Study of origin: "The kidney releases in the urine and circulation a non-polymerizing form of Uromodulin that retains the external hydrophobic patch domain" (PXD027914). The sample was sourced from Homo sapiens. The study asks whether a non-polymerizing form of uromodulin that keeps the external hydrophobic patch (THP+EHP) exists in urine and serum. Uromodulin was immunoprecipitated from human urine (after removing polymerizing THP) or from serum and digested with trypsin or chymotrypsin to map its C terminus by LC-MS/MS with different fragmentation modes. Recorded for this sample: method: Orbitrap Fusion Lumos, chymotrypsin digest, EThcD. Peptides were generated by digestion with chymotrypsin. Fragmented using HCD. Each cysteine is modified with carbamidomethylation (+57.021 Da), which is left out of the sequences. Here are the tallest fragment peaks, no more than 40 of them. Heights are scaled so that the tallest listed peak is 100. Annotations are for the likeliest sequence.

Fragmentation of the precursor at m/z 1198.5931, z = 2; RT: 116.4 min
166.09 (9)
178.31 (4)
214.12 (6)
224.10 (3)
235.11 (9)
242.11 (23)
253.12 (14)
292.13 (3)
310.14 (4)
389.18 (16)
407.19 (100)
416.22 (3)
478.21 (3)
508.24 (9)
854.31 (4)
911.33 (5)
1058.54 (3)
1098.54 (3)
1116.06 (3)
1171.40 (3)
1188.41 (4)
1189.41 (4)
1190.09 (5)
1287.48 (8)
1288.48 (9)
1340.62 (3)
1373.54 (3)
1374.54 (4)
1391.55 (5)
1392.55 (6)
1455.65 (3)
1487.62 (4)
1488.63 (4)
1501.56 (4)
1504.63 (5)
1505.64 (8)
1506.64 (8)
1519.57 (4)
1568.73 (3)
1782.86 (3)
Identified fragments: y1 at 166.09 | b19^2 at 1058.54 | y19^2 at 1098.54 | b20^2 at 1116.06 | parent-NH3^2 at 1190.09 | y11 at 1340.62 | y12 at 1455.65 | y13 at 1568.73 | y15 at 1782.86
Proposed peptide: TVGNNKTLLDIDNTRMTLDDF 90%
Calculated mass: 2395.1689 Da | Precursor error: +1.1 ppm | Bond coverage: 7 of 20 | Protein match: Keratin, type I cytoskeletal 9 (KRT9, P35527) | Protein positions: 219-239 | Precursor neutral mass: 2395.172 Da